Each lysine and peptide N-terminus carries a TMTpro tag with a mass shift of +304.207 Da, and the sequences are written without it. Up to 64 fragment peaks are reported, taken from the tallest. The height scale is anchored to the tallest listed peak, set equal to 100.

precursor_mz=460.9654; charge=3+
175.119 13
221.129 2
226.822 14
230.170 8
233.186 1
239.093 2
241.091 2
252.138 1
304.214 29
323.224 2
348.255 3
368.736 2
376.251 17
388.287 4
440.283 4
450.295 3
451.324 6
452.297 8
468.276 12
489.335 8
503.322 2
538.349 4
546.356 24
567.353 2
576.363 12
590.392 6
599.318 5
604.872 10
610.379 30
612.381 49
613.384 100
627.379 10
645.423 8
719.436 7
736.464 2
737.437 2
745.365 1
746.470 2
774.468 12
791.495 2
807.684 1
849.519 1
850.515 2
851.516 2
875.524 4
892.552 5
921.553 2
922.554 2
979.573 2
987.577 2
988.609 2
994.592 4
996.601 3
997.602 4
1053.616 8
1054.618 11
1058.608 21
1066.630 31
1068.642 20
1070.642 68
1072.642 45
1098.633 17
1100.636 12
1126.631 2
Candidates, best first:
#1 AIGVEKR	70%
#2 ALGVEKR	30%
I/L variants: identical fragment masses.
Explained peaks under the best match: 175.119 [y1]; 304.214 [y2 2+]; 348.255 [a1]; 368.736 [y3 2+]; 376.251 [b1]; 489.335 [b2]; 503.322 [y6 2+]; 546.356 [b3]; 590.392 [y2-NH3]; 645.423 [b4]; 719.436 [y3-NH3]; 736.464 [y3]; 746.470 [a5]; 774.468 [b5]; 875.524 [y5-NH3]; 892.552 [y5]; 988.609 [y6-NH3]

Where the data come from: Proteins were cut into peptides with trypsin. These spectra were measured on Orbitrap Fusion Lumos.